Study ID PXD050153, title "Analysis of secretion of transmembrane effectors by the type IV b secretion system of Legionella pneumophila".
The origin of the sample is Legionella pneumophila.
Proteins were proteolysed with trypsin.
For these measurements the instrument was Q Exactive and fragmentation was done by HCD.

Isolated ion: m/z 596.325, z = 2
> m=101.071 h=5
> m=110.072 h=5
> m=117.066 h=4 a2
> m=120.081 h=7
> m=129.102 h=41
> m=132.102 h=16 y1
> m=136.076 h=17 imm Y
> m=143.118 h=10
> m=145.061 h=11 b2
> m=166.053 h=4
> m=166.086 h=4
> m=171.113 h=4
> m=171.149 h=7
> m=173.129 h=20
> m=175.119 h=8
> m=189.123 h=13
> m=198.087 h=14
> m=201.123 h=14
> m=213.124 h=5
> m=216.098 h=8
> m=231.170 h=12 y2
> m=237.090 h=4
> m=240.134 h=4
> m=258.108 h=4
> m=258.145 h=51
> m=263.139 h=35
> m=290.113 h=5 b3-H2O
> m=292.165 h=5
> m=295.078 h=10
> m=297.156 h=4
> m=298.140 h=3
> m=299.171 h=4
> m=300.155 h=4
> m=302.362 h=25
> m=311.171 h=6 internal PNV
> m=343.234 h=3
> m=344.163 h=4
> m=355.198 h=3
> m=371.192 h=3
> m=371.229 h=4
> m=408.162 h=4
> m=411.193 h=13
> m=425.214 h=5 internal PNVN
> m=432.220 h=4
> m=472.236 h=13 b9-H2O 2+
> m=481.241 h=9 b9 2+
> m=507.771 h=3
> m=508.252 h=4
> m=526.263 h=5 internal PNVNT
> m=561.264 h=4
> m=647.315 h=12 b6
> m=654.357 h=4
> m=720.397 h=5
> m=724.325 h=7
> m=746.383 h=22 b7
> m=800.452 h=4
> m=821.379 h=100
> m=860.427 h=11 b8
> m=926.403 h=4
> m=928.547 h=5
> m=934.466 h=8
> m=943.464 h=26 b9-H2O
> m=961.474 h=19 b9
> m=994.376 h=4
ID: GSYKPNVNTVL, near certain
PTMs: none | Calculated monoisotopic mass: 1190.6295 Da | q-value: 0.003 | Specificity: one end was not made by the enzyme | Order taken from the database: G1-S2, Y3-N6